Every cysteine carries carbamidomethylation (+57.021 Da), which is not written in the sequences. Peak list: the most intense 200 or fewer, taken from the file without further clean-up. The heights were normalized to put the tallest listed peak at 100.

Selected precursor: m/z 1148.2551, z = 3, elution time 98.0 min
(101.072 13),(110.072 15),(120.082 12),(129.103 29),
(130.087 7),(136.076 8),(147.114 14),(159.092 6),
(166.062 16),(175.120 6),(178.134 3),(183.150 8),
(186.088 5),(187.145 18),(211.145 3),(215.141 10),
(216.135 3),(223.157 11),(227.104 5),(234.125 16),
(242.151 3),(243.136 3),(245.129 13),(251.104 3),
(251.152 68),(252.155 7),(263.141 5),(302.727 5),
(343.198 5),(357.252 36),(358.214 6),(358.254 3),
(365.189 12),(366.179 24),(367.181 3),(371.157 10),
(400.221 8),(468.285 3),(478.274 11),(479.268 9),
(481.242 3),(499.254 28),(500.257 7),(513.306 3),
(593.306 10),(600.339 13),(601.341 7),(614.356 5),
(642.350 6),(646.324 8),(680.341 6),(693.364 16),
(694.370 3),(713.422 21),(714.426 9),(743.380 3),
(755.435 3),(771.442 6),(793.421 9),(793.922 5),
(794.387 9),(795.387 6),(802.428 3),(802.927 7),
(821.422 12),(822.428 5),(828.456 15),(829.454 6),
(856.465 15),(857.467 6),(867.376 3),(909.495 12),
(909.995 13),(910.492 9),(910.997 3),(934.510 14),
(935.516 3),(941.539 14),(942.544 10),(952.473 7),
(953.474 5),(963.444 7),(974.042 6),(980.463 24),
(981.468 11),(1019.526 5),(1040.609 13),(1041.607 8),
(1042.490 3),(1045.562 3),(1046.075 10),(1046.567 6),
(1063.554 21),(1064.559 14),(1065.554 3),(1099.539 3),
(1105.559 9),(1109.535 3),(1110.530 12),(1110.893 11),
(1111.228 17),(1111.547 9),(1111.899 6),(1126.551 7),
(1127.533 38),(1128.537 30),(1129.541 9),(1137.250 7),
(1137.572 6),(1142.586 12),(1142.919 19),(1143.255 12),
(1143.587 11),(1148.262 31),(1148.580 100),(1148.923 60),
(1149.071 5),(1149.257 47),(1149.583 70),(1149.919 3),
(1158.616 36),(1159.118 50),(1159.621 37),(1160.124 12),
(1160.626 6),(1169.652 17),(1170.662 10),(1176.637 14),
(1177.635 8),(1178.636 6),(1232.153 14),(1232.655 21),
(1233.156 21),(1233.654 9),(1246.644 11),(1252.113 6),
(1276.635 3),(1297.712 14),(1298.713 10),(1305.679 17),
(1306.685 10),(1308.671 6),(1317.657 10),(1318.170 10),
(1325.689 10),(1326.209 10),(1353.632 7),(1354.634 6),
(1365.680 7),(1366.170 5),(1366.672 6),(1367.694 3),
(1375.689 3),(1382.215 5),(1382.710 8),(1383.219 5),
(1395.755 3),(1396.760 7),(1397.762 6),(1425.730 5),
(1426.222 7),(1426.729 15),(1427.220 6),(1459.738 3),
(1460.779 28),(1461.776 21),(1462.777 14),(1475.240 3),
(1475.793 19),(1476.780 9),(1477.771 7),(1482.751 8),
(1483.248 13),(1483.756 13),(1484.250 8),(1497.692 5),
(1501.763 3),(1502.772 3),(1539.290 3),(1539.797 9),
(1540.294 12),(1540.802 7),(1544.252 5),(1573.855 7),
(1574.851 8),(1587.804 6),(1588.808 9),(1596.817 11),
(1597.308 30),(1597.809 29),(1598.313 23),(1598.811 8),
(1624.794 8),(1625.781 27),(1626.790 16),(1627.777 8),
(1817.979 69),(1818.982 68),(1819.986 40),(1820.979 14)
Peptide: LHN(deam)LNSNWFPEGSKPFIYQEVIDLGGEPIK
Probability correct: 98%
Close rivals: none
Theoretical neutral mass: 3441.7245 Da; Precursor mass error: +5.5 ppm; Precursor neutral mass: 3441.743 Da
Explained peaks:
y1 147.114
y3 357.252
y6 600.339
y7 713.422
y8 828.456
y9 941.539
y10 1040.609
y11 1169.652
y12 1297.712
y13 1460.779
y14 1573.855
y16 1817.979
y16(2+) 909.495
y19(2+) 1045.562
y21(2+) 1158.616
y22(2+) 1232.153
y24(2+) 1382.215
y25(2+) 1425.730
y26(2+) 1482.751
y27(2+) 1539.290
y28(2+) 1596.817
b2 251.152
b3 366.179
b4 479.268
b5 593.306
b6 680.341
b7 794.387
b8 980.463
b9 1127.533
b11 1353.632
b13 1497.692
b14 1625.781
b23(2+) 1365.680
y1-H2O 129.103
y1-NH3 130.087
y4-H2O 468.285
y28-H2O(2+) 1587.804
b8-NH3 963.444
b9-H2O 1109.535
a2 223.157
a8 952.473
a9 1099.539
p-NH3(3+) 1142.586
p(3+) 1148.262
PI-CO internal 183.150
PI internal 211.145
SK internal 216.135
PE internal 227.104
FP internal 245.129
PFI internal 358.214
PEGS internal 371.157
PEGSK internal 499.254
immonium Q 101.072
immonium H 110.072
immonium F 120.082
immonium Y 136.076
immonium W 159.092
b2 M+1 252.155
y3 M+1 358.254
b3 M+1 367.181
PEGSK internal M+1 500.257
y6 M+1 601.341
y7 M+1 714.426
b7 M+1 795.387
y8 M+1 829.454
y16(2+) M+1 909.995
y16(2+) M+2 910.492
y16(2+) M+3 910.997
y9 M+1 942.544
a8 M+1 953.474
b8 M+1 981.468
y10 M+1 1041.607
b9 M+1 1128.537
b9 M+2 1129.541
p-NH3(3+) M+1 1142.919
p-NH3(3+) M+2 1143.255
p-NH3(3+) M+3 1143.587
y21(2+) M+1 1159.118
y21(2+) M+2 1159.621
y21(2+) M+3 1160.124
y11 M+1 1170.662
y22(2+) M+1 1232.655
y22(2+) M+2 1233.156
y22(2+) M+3 1233.654
y12 M+1 1298.713
b11 M+1 1354.634
y24(2+) M+1 1382.710
y24(2+) M+2 1383.219
y25(2+) M+1 1426.222
y25(2+) M+2 1426.729
y25(2+) M+3 1427.220
y13 M+1 1461.776
y13 M+2 1462.777
y26(2+) M+1 1483.248
y26(2+) M+2 1483.756
y26(2+) M+3 1484.250
y27(2+) M+1 1539.797
y27(2+) M+2 1540.294
y27(2+) M+3 1540.802
y14 M+1 1574.851
y28(2+) M+1 1597.308
y28(2+) M+2 1597.809
y28(2+) M+3 1598.313
b14 M+1 1626.790
y16 M+1 1818.982
y16 M+2 1819.986
y16 M+3 1820.979

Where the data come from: The material is from Homo sapiens. Sample conditions: material: saliva; clinical group: healthy. The enzyme used for digestion was trypsin. Note that fragmentation was by HCD.